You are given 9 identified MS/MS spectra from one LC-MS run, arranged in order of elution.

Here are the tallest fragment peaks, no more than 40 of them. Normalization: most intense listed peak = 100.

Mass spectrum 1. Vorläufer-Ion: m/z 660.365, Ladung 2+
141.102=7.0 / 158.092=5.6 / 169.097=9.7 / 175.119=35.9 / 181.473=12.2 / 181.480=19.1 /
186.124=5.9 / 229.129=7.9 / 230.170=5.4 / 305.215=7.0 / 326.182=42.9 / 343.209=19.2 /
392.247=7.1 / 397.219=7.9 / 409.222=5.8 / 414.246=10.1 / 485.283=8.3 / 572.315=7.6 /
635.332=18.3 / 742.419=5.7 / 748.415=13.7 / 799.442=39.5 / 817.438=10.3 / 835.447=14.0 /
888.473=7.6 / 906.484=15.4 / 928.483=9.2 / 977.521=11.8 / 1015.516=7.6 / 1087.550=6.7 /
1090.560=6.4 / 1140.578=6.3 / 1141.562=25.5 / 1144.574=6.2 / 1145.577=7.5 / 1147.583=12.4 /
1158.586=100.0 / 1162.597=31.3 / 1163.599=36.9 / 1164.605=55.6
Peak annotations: 175.119 = y1 +R, 343.209 = y3 +PA, 414.246 = y4 +A, 485.283 = y5 +A, 572.315 = y6 +S, 742.419 = y8 +GL, 799.442 = y9 +G, 928.483 = y10 +E, 392.247 = b1 +(tmtpro)-S, 635.332 = b4 +EGG, 748.415 = b5 +L, 835.447 = b6 +S, 906.484 = b7 +A, 977.521 = b8 +A, 158.092 = y1-NH3, 229.129 = y2-NH3, 326.182 = y3-NH3, 397.219 = y4-NH3, 817.438 = b6-H2O, 888.473 = b7-H2O, 141.102 = internal AP-CO, 169.097 = internal AP, 305.215 = whole tag
Peptide matches: {"(tmtpro)-SEGGLSAAPAR": "99%"}
Bonds covered: 9 of 10 | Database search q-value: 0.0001 | Stretches of unproven order: P9-A10

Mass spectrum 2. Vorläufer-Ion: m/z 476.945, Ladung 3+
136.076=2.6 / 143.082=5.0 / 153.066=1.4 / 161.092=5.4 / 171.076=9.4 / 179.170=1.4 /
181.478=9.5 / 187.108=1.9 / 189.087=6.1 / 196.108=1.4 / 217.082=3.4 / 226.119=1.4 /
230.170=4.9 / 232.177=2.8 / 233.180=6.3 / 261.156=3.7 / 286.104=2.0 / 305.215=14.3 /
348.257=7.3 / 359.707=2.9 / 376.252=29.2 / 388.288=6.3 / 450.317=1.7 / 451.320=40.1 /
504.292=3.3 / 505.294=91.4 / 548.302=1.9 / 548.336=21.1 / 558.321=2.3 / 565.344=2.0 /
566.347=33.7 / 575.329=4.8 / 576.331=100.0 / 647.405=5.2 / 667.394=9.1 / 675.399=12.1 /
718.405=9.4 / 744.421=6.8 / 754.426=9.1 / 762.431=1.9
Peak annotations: 451.320 = y1 +K(tmtpro), 566.347 = y2 +D, 667.394 = y3 +T, 754.426 = y4 +S, 376.252 = b1 +(tmtpro)-A, 505.294 = b2 +E, 576.331 = b3 +A, 675.399 = b4 +V, 762.431 = b5 +S, 558.321 = b3-H2O, 744.421 = b5-H2O, 348.257 = a1, 548.336 = a3, 647.405 = a4, 161.092 = internal ST-CO, 171.076 = internal ST-H2O, 187.108 = internal VS, 189.087 = internal ST, 217.082 = internal TD, 305.215 = whole tag
Peptide matches: {"(tmtpro)-AEAVSTDK(tmtpro)": "99%"}
Bonds covered: 7 of 7 | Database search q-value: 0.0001 | Stretches of unproven order: none

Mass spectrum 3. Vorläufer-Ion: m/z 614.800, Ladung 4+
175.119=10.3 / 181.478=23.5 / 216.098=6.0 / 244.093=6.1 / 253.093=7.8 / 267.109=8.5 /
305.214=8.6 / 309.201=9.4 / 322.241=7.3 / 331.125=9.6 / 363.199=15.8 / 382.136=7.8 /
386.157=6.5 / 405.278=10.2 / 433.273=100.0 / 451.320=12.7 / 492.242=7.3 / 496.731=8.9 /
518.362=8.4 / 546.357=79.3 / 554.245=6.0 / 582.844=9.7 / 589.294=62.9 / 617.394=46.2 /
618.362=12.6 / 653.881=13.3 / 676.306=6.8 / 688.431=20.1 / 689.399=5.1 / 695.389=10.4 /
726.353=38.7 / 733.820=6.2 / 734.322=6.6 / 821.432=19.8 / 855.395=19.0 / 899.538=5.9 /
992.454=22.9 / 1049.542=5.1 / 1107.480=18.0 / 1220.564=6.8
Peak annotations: 175.119 = y1 +R, 363.199 = y3 +ST, 492.242 = y4 +E, 589.294 = y5 +P, 726.353 = y6 +H, 855.395 = y7 +E, 992.454 = y8 +H, 496.731 = y8²⁺, 1107.480 = y9 +D, 554.245 = y9²⁺, 1220.564 = y10 +I, 676.306 = y11²⁺ +M, 733.820 = y12²⁺ +D, 433.273 = b1 +(tmtpro)-Q, 546.357 = b2 +L, 617.394 = b3 +A, 688.431 = b4 +A, 405.278 = a1, 518.362 = a2, 216.098 = internal SQ, 244.093 = internal QD, 253.093 = internal DH, 267.109 = internal HE, 331.125 = internal SQD, 382.136 = internal DHE, 305.214 = whole tag, 734.322 = y12²⁺ isotope
Peptide matches: {"(tmtpro)-QLAASSQDMIDHEHPESTR": "99%"}
Bonds covered: 15 of 18 | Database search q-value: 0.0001 | Stretches of unproven order: S5-Q7, S17-T18

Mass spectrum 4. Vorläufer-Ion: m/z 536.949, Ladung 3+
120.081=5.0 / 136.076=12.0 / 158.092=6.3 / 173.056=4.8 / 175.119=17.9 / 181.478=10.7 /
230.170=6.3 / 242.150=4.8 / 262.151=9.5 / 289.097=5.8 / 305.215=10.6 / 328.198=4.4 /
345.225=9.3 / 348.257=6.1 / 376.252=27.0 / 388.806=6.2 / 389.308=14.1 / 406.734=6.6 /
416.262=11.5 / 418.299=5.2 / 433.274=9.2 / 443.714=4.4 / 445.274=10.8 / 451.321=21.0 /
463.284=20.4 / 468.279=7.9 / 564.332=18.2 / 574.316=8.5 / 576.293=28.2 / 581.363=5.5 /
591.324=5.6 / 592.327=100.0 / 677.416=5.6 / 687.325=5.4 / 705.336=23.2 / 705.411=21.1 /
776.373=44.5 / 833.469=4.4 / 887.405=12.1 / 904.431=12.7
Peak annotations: 175.119 = y1 +R, 345.225 = y3 +GL, 416.262 = y4 +A, 576.293 = y5 +C(cam), 705.336 = y6 +E, 776.373 = y7 +A, 904.431 = y8 +Q, 376.252 = b1 +(tmtpro)-A, 463.284 = b2 +S, 592.327 = b3 +E, 705.411 = b4 +L, 833.469 = b5 +Q, 158.092 = y1-NH3, 328.198 = y3-NH3, 687.325 = y6-H2O, 887.405 = y8-NH3, 443.714 = y8-H2O²⁺, 445.274 = b2-H2O, 574.316 = b3-H2O, 348.257 = a1, 564.332 = a3, 677.416 = a4, 242.150 = internal LQ, 289.097 = internal C(cam)AG, 305.215 = whole tag
Peptide matches: {"(tmtpro)-ASELQAEC(cam)AGLR": "99%"}
Bonds covered: 10 of 11 | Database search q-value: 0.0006 | Stretches of unproven order: G10-L11

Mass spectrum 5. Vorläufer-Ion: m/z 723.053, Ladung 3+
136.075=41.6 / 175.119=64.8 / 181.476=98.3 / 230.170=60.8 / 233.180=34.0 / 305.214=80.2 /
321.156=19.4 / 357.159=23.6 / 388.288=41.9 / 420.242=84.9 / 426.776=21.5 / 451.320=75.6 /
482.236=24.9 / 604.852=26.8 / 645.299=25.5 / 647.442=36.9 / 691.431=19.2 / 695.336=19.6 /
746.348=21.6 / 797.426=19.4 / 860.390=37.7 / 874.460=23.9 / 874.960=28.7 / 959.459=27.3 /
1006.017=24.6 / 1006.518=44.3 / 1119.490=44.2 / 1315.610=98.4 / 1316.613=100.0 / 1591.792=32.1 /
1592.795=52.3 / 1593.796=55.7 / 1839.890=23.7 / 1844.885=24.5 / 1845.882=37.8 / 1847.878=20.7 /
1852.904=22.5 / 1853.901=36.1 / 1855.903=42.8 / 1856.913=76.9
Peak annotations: 175.119 = y1 +R, 482.236 = y4 +GSY, 645.299 = y5 +Y, 746.348 = y6 +T, 860.390 = y7 +N, 959.459 = y8 +V, 1119.490 = y9 +C(cam), 1315.610 = y11 +PV, 874.460 = y12²⁺ +K(tmtpro), 420.242 = b1 +(tmtpro)-D, 426.776 = b2²⁺ +K(tmtpro), 604.852 = b5²⁺ +PVC(cam), 321.156 = y2-NH3, 357.159 = internal PVC(cam), 136.075 = immonium Y, 305.214 = whole tag, 874.960 = y12²⁺ isotope, 1316.613 = y11 isotope
Peptide matches: {"(tmtpro)-DK(tmtpro)PVC(cam)VNTYGSYR": "99%"}
Bonds covered: 9 of 12 | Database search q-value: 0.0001 | Stretches of unproven order: P3-V4, G10-Y12

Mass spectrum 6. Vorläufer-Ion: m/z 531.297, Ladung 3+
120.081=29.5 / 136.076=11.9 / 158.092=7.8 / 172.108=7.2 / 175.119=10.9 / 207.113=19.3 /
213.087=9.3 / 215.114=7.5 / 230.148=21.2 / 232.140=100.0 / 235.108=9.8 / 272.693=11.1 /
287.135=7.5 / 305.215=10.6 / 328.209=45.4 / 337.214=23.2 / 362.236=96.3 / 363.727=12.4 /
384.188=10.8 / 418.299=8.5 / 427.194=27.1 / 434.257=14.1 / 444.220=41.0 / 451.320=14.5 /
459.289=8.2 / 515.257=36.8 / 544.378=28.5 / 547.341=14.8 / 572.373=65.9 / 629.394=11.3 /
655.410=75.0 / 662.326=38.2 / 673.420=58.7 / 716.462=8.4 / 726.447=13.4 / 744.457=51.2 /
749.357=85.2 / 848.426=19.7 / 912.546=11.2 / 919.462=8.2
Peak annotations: 175.119 = y1 +R, 232.140 = y2 +G, 444.220 = y4 +PD, 515.257 = y5 +A, 662.326 = y6 +F, 749.357 = y7 +S, 848.426 = y8 +V, 919.462 = y9 +A, 362.236 = b1 +(tmtpro)-G, 459.289 = b2 +P, 572.373 = b3 +I, 673.420 = b4 +T, 744.457 = b5 +A, 158.092 = y1-NH3, 215.114 = y2-NH3, 427.194 = y4-NH3, 655.410 = b4-H2O, 726.447 = b5-H2O, 912.546 = b7-H2O, 544.378 = a3, 716.462 = a5, 207.113 = internal SF-CO, 213.087 = internal PD, 235.108 = internal SF, 120.081 = immonium F, 305.215 = whole tag
Peptide matches: {"(tmtpro)-GPITAVSFAPDGR": "99%"}
Bonds covered: 11 of 12 | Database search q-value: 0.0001 | Stretches of unproven order: P10-D11

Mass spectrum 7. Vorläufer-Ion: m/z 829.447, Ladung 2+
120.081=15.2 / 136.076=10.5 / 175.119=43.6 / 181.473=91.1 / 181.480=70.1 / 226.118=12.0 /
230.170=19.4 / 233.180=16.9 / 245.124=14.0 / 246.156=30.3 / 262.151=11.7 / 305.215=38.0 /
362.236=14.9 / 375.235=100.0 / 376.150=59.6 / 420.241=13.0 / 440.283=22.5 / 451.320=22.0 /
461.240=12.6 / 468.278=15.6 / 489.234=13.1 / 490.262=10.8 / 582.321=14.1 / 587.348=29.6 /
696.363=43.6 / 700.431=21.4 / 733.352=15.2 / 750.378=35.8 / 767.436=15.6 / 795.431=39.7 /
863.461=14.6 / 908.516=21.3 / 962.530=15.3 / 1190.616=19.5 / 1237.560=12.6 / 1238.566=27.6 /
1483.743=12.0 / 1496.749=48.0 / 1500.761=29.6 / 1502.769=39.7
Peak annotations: 175.119 = y1 +R, 262.151 = y2 +S, 375.235 = y3 +I, 490.262 = y4 +D, 750.378 = y6 +PY, 863.461 = y7 +L, 962.530 = y8 +V, 1190.616 = y10 +NN, 468.278 = b1 +(tmtpro)-Y, 582.321 = b2 +N, 696.363 = b3 +N, 795.431 = b4 +V, 908.516 = b5 +L, 245.124 = y2-NH3, 733.352 = y6-NH3, 440.283 = a1, 767.436 = a4, 376.150 = internal PYD, 489.234 = internal LPYD, 136.076 = immonium Y, 305.215 = whole tag
Peptide matches: {"(tmtpro)-YNNVLPYDISR": "99%"}
Bonds covered: 9 of 10 | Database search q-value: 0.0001 | Stretches of unproven order: P6-Y7

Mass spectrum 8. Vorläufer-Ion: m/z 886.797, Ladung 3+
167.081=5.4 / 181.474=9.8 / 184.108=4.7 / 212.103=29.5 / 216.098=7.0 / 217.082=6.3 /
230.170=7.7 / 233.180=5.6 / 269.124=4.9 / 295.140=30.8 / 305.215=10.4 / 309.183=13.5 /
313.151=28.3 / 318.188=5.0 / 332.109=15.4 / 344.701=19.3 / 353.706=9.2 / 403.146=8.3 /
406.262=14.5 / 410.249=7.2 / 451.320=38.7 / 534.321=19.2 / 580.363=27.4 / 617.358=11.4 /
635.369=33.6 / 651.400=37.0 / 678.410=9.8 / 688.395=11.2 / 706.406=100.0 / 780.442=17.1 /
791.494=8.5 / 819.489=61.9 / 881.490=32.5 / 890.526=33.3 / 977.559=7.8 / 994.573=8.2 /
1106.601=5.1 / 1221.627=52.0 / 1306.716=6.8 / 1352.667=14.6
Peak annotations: 451.320 = y1 +K(tmtpro), 580.363 = y2 +E, 651.400 = y3 +A, 780.442 = y4 +E, 881.490 = y5 +T, 994.573 = y6 +L, 1306.716 = y9 +PNT, 406.262 = b1 +(tmtpro)-T, 534.321 = b2 +Q, 635.369 = b3 +T, 706.406 = b4 +A, 819.489 = b5 +I, 890.526 = b6 +A, 977.559 = b7 +S, 1106.601 = b8 +E, 1221.627 = b9 +D, 1352.667 = b10 +M, 617.358 = b3-H2O, 688.395 = b4-H2O, 678.410 = a4, 791.494 = a5, 184.108 = internal PN-CO, 212.103 = internal PN, 216.098 = internal NT, 217.082 = internal SE, 295.140 = internal PNT-H2O, 313.151 = internal PNT, 332.109 = internal SED, 403.146 = internal ASED, 305.215 = whole tag
Peptide matches: {"(tmtpro)-TQTAIASEDMPNTLTEAEK(tmtpro)": "99%"}
Bonds covered: 16 of 18 | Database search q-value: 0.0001 | Stretches of unproven order: P11-T13

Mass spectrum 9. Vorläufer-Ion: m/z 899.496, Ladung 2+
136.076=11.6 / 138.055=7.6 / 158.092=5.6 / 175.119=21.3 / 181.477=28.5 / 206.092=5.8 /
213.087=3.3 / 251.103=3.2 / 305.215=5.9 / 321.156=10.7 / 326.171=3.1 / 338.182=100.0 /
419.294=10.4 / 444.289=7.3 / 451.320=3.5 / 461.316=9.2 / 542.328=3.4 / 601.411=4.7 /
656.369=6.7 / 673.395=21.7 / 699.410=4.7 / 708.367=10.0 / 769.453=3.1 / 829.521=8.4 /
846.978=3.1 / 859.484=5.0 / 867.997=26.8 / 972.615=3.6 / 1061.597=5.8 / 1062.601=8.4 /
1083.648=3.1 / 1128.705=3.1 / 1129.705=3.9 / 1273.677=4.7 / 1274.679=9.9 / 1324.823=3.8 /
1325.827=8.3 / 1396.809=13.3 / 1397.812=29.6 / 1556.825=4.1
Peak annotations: 175.119 = y1 +R, 338.182 = y2 +Y, 461.316 = b1 +(tmtpro)-R, 673.395 = b3 +PD, 158.092 = y1-NH3, 321.156 = y2-NH3, 1061.597 = y9-CH4SO, 1273.677 = y11-CH4SO, 656.369 = b3-NH3, 769.453 = b4-NH3, 1083.648 = b7-CH4SO, 1396.809 = b10-CH4SO, 213.087 = internal PD, 326.171 = internal PDL, 136.076 = immonium Y, 305.215 = whole tag
Peptide matches: {"(tmtpro)-RPDLLTM(ox)VVDYR": "90%"}
Bonds covered: 4 of 11 | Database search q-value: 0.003 | Stretches of unproven order: P2-D3, L4-D10

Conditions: The study's record names Homo sapiens and Mus musculus. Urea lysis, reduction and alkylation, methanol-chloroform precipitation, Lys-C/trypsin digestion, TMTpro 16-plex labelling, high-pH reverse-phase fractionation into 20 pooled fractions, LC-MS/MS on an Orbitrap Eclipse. Sample conditions: run type: fraction series; material: hippocampus; tmt channels: wild type and Crbn knockout mice (4 each); fraction: 14. The enzyme used for digestion was trypsin. Mass spectrometer: Orbitrap Eclipse. Fragmentation method: HCD.